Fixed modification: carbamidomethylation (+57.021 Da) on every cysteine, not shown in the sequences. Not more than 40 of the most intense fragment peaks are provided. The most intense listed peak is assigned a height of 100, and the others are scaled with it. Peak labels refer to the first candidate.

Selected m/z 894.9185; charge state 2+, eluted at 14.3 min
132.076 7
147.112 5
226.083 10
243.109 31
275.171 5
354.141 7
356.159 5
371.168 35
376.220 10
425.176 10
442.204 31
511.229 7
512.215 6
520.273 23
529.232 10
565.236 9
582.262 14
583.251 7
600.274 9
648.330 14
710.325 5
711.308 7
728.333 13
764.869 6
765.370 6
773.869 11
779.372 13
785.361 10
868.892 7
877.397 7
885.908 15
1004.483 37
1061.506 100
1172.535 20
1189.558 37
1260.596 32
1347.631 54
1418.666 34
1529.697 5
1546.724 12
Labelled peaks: 1061.51 is y10, 1347.63 is y13, 1004.48 is y9, 1189.56 is y11, 371.17 is b3, 1418.67 is y14, 1260.60 is y12, 442.20 is b4, 243.11 is b2, 520.27 is y5, 1172.54 is y11-NH3, 885.91 is prec-H2O^2, 582.26 is b6-H2O, 648.33 is y6, 779.37 is y7, 728.33 is b7, 1546.72 is y15, 773.87 is y15^2, 376.22 is y3, 529.23 is b5, 226.08 is b2-NH3, 425.18 is b4-NH3, 785.36 is b8, 600.27 is b6, 354.14 is b3-NH3, 583.25 is b6-NH3, 511.23 is b5-H2O, 711.31 is b7-NH3, 765.37 is y15-H2O^2+i, 764.87 is y15-H2O^2, 512.22 is b5-NH3, 710.33 is b7-H2O, 147.11 is y1, 1529.70 is y15-NH3, 275.17 is y2
First choice: NQQASAQGPQMQGSTQK
Posterior probability: 99%
Formula: C70H117N25O28S; Precursor error: +0.2 ppm; Bond coverage: 13 of 16; Neutral mass: 1787.822 Da; Order not fixed by the main ion series: N1-Q2, P9-Q10, G13-S14

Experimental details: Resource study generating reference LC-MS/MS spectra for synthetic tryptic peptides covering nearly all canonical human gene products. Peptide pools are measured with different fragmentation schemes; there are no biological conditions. The sample: run type: standard. Fragmentation | HCD. Source: synthetic peptides.